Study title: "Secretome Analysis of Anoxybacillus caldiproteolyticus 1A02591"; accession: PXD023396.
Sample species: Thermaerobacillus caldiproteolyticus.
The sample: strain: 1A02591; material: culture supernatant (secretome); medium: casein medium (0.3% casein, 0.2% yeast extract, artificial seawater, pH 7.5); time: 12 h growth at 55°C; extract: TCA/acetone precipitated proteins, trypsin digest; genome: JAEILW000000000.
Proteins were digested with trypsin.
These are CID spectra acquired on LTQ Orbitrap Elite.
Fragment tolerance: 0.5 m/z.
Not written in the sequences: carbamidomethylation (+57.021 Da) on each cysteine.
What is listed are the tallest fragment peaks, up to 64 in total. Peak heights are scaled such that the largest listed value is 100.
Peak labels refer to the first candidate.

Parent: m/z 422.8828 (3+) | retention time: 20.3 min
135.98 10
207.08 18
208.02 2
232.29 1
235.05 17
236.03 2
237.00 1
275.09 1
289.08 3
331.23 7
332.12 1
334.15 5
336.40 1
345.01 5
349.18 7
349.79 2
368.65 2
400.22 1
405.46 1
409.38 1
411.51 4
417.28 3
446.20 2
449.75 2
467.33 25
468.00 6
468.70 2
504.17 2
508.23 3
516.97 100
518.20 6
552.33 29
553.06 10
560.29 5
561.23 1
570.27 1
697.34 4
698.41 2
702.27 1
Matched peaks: 135.98 is Y immonium | 207.08 is a2 | 235.05 is b2 | 331.23 is y3 | 334.15 is b3 | 349.18 is y6^2 | 467.33 is y8^2 | 468.70 is b8^2 | 516.97 is y9^2 | 552.33 is y10^2 or b5-18 | 560.29 is y5 | 561.23 is y5 13C | 570.27 is b5 | 697.34 is y6 | 698.41 is y6 13C
Rank 1: YAVVHHNDVGR (prob. 99%)
Modifications: none; Precursor mass error: +0.0 ppm; Backbone bonds with an ion: 5 of 10; Organism: Thermaerobacillus caldiproteolyticus; Precursor neutral mass: 1265.627 Da